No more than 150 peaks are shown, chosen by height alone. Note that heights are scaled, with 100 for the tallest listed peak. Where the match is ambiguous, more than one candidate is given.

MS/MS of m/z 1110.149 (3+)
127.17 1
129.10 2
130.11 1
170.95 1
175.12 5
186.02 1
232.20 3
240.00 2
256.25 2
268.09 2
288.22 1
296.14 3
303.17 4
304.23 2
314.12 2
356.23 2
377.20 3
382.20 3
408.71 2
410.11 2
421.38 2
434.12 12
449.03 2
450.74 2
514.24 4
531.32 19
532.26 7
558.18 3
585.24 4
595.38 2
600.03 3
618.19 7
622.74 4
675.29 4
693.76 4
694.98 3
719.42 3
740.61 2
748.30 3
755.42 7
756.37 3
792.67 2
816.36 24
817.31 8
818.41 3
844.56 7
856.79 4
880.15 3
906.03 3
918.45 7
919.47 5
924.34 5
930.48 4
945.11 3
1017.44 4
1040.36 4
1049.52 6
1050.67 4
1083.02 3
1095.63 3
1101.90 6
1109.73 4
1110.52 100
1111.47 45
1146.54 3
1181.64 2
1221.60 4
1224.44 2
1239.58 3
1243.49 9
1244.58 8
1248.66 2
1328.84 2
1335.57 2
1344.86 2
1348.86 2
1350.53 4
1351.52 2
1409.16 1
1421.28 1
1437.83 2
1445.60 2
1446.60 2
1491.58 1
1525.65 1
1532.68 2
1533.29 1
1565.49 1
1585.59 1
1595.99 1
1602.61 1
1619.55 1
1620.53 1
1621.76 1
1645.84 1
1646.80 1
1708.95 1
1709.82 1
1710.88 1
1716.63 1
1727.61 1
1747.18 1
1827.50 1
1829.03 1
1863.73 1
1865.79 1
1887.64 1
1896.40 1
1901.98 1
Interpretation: RVEELQYMGDESSANSSSDPESNPTSPMAGR
Chance of being right: 99%
Alternatives: nothing close
Modified residues: none; Formula: C133H210N40O56S2; From protein: La-related protein 6 (LARP6, Q9BRS8); Location: 323-353; Organism: Homo sapiens; Measured neutral mass: 3327.425 Da; Order taken from the database: R1-V2, G9-D10, S12-N15, S18-D19, P24-T25
Peak identities: 175.12 y1, 232.20 y2, 303.17 y3, 434.12 y4, 531.32 y5, 618.19 y6, 816.36 y8, 408.71 y8 2+, 930.48 y9, 1017.44 y10, 1146.54 y11, 1243.49 y12, 1445.60 y14, 1532.68 y15, 1619.55 y16, 256.25 b2, 514.24 b4, 314.12 b5 2+, 755.42 b6, 918.45 b7, 1049.52 b8, 1221.60 b10, 1350.53 b11, 1709.82 b15, 1602.61 y16-NH3, 1716.63 y17-NH3, 1865.79 b17-H2O, 1083.02 b20-H2O 2+, 129.10 a1, 532.26 y5 isotope, 756.37 b6 isotope, 817.31 y8 isotope, 919.47 b7 isotope, 1050.67 b8 isotope, 1244.58 y12 isotope, 1446.60 y14 isotope, 1620.53 y16 isotope, 1710.88 b15 isotope

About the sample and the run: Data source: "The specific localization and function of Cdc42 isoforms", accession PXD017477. Species of origin: Homo sapiens. Digest: trypsin. These are HCD spectra acquired on Orbitrap Fusion. MS2 resolution: low (0.5 m/z tolerance).